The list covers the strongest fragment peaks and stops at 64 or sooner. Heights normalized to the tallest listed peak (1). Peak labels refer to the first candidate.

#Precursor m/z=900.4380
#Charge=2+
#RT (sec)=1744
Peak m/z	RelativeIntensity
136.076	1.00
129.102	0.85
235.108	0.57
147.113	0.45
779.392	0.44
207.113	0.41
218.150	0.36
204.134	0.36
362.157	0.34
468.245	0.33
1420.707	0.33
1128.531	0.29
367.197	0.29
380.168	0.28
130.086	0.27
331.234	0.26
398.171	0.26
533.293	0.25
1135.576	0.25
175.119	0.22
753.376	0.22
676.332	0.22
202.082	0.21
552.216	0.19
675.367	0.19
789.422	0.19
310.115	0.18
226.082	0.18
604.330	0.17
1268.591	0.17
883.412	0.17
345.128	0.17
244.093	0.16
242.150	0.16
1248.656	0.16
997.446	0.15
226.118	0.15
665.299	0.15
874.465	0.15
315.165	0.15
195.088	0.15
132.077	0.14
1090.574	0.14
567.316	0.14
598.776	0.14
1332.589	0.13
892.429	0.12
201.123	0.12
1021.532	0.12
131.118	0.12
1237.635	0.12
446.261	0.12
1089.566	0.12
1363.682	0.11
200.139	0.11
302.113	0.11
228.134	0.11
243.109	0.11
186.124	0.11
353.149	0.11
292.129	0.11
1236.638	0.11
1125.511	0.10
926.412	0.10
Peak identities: y1 +K = 147.113; y2 +A = 218.150; y3 +L = 331.234; y4 +D = 446.261; y5 +S = 533.293; y6 +A = 604.330; y7 +A = 675.367; y9 +AQ = 874.465; y10 +F = 1021.532; y11 +N = 1135.576; y12 +I = 1248.656; y13 +D = 1363.682; y14 +G = 1420.707; y15 2+ +H = 779.392; b2 +NQ = 243.109; b3 +H = 380.168; b5 +GD = 552.216; b6 +I = 665.299; b8 +NF = 926.412; b9 +A = 997.446; b10 +Q = 1125.511; b11 2+ +A = 598.776; y1-H2O = 129.102; y1-NH3 = 130.086; y2-H2O = 200.139; y2-NH3 = 201.123; b2-NH3 = 226.082; b3-H2O = 362.157; HGD internal = 310.115
Proposed peptides:
  NQHGDINFAQAASDLAK, probability 99%
Calculated mass: 1798.8598 Da | Precursor mass error: +0.9 ppm | Bonds covered: 15 of 16 | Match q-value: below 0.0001 | Source protein: ATP synthase epsilon chain (atpC, B6EHG3) | Residues: 109-125 | Organism: Aliivibrio salmonicida | Order not fixed by the main ion series: N1-Q2

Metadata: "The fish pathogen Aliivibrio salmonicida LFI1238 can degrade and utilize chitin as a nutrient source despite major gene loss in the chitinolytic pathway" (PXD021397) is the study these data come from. The sample was obtained from Aliivibrio salmonicida LFI1238. Sample conditions: strain: LFI1238; medium: minimal medium with 1% beta-chitin as sole carbon source; time: mid-exponential phase. enzyme=trypsin. Fragmentation: HCD; instrument: Q Exactive.